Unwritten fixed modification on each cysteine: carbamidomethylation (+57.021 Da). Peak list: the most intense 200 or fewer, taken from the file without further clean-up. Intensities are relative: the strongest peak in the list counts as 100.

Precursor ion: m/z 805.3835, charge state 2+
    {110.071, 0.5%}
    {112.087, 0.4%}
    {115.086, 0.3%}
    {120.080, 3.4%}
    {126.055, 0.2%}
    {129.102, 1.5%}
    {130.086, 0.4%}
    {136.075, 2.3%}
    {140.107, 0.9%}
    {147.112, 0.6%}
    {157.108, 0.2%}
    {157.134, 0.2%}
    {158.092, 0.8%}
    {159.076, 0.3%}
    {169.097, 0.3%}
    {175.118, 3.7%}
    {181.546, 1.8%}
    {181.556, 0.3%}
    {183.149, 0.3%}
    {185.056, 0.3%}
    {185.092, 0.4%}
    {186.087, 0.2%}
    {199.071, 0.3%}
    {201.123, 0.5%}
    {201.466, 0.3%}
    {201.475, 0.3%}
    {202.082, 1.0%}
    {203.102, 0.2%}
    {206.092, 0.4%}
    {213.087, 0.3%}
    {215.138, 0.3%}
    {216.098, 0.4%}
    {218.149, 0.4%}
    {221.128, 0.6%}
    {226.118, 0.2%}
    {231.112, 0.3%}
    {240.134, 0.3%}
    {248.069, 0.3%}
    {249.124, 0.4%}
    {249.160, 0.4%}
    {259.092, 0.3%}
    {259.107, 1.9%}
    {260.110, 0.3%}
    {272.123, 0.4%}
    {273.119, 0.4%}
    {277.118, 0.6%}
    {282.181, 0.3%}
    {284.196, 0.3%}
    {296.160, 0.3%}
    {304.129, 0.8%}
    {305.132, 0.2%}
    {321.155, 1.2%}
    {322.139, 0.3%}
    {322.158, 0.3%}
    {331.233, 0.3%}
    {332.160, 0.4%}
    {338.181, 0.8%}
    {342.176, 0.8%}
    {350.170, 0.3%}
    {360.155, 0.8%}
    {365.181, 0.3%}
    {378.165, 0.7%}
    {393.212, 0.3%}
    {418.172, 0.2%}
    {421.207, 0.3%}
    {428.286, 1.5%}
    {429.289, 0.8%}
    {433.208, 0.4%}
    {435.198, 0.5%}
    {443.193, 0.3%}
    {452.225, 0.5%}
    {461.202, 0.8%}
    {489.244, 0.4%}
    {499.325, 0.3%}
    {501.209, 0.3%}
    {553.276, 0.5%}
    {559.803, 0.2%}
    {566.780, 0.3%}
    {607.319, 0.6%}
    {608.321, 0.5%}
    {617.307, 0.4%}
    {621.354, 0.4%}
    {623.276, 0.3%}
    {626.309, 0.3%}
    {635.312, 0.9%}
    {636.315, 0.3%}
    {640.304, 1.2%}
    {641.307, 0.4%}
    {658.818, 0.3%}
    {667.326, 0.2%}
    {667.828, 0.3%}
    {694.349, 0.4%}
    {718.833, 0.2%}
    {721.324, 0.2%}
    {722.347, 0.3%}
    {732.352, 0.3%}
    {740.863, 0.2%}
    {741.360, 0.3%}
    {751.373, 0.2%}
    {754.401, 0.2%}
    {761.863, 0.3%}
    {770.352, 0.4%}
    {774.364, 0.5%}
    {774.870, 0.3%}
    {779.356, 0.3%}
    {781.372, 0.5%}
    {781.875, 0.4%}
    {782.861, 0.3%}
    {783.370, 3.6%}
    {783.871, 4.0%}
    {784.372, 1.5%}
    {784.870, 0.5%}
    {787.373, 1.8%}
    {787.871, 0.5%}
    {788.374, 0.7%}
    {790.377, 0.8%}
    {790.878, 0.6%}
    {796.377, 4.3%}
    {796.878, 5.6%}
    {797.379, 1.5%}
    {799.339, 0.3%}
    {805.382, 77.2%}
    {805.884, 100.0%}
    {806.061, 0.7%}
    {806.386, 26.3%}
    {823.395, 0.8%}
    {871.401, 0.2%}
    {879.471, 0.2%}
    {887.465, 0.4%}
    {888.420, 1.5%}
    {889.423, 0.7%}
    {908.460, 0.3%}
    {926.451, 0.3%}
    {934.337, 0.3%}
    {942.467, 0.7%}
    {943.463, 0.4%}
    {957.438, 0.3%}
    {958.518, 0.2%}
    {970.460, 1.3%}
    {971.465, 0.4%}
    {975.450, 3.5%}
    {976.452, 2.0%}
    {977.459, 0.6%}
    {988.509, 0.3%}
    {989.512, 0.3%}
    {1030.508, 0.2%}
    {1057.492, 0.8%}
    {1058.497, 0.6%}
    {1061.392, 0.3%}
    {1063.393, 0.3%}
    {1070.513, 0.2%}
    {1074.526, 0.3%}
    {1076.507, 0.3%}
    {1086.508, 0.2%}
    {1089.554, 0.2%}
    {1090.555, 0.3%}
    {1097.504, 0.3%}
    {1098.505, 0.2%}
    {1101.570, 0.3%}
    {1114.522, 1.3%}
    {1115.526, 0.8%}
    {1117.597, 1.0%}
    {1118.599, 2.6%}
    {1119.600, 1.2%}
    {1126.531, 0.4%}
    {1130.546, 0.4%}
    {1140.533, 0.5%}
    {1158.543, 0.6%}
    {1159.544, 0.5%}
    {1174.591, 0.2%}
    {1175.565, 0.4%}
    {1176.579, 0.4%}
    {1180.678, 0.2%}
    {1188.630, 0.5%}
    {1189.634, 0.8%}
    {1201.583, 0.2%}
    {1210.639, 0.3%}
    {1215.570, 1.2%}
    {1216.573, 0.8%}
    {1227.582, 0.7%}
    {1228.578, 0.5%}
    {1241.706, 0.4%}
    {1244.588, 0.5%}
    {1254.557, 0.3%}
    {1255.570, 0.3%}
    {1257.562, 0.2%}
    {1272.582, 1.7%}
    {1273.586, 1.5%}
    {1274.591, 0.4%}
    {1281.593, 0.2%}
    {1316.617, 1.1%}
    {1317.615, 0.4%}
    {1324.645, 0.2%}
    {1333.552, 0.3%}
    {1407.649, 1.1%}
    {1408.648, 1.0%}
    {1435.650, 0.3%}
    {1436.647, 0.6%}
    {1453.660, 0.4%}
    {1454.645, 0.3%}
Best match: [Acetyl]-SFTTRSTFSTNYR - 99%
Chemical formula: C70H104N20O24; Calculated monoisotopic mass: 1608.7532 Da; Precursor error: -0.5 ppm; Matched intensity: 82%; Bonds covered: 11 of 12; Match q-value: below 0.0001; Source protein: Keratin, type I cytoskeletal 18 (KRT18, P05783); Protein positions: 2-14; Protein's organism: Homo sapiens
Peak identities:
175.118 → y1
338.181 → y2
452.225 → y3
553.276 → y4
640.304 → y5
787.373 → y6
888.420 → y7
975.450 → y8
667.326 → y11^2
740.863 → y12^2
277.118 → b2
378.165 → b3
635.312 → b5
722.347 → b6
823.395 → b7
970.460 → b8
1057.492 → b9
1158.543 → b10
1272.582 → b11
1435.650 → b12
157.108 → y1-H2O
158.092 → y1-NH3
321.155 → y2-NH3
435.198 → y3-NH3
623.276 → y5-NH3
770.352 → y6-NH3
871.401 → y7-NH3
957.438 → y8-H2O
1114.522 → y9-NH3
1215.570 → y10-NH3
1316.617 → y11-NH3
658.818 → y11-NH3^2
732.352 → y12-NH3^2
259.107 → b2-H2O
360.155 → b3-H2O
461.202 → b4-H2O
617.307 → b5-H2O
1140.533 → b10-H2O
249.124 → a2
350.170 → a3
607.319 → a5
694.349 → a6
942.467 → a8
1130.546 → a10
1244.588 → a11
1407.649 → a12
796.377 → prec-H2O^2
805.382 → prec^2
185.092 → int(TT-H2O)
203.102 → int(TT)
216.098 → int(TN)
112.087 → Imm-R-NH3
120.080 → Imm-F
136.075 → Imm-Y
260.110 → b2-H2O iso1
322.158 → y2-NH3 iso1
636.315 → b5 iso1
641.307 → y5 iso1
667.828 → y11^2 iso1
741.360 → y12^2 iso1
788.374 → y6 iso1
796.878 → prec-H2O^2 iso1
797.379 → prec-H2O^2 iso2
805.884 → prec^2 iso1
806.386 → prec^2 iso2
889.423 → y7 iso1
943.463 → a8 iso1
971.465 → b8 iso1
976.452 → y8 iso1
977.459 → y8 iso2
1058.497 → b9 iso1
1115.526 → y9-NH3 iso1
1159.544 → b10 iso1
1216.573 → y10-NH3 iso1
1273.586 → b11 iso1
1274.591 → b11 iso2
1317.615 → y11-NH3 iso1
1408.648 → a12 iso1

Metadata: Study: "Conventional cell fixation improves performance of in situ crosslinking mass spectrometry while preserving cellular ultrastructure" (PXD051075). Species listed for the study: Escherichia coli and Homo sapiens. The sample: strain: A549; material: cells; treatment: 4% formaldehyde fixation; dose: 1 mM labeling reagent; time: 30 min labeling; medium: Ham's F-12K with 10% FBS. Protease for the digest: trypsin. Spectra were recorded on Orbitrap Eclipse using HCD fragmentation.